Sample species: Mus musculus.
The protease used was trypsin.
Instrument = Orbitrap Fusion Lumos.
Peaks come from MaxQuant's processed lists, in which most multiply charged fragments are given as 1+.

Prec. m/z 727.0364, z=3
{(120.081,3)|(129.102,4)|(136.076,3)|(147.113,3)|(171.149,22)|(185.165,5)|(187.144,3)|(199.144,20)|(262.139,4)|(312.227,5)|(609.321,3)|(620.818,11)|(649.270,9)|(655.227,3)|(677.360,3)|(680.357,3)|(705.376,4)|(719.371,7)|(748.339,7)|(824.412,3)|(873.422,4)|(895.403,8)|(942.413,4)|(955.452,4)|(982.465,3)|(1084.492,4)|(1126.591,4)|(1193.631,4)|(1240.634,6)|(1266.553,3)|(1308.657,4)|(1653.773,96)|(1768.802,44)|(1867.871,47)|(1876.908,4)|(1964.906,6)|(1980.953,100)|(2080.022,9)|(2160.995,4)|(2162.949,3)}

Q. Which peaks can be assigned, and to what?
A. 147.113 = y1, 824.412 = y7, 955.452 = y8, 1084.492 = y9, 1653.773 = y14, 1768.802 = y15, 1867.871 = y16, 1980.953 = y17, 2080.022 = y18, 199.144 = b2, 312.227 = b3, 129.102 = y1-H2O, 719.371 = y6-H2O, 982.465 = y17-NH3++, 171.149 = a2, 136.076 = Imm-Y

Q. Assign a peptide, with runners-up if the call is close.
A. VVIVDPETNKEMSVQEAYK
Certainty: 0.95
Alternatives: none found

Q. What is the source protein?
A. Desmoplakin (Dsp, E9Q557), residues 2478 to 2496.

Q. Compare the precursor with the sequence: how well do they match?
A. The m/z calculates to 727.0366, so the error is -0.2 ppm.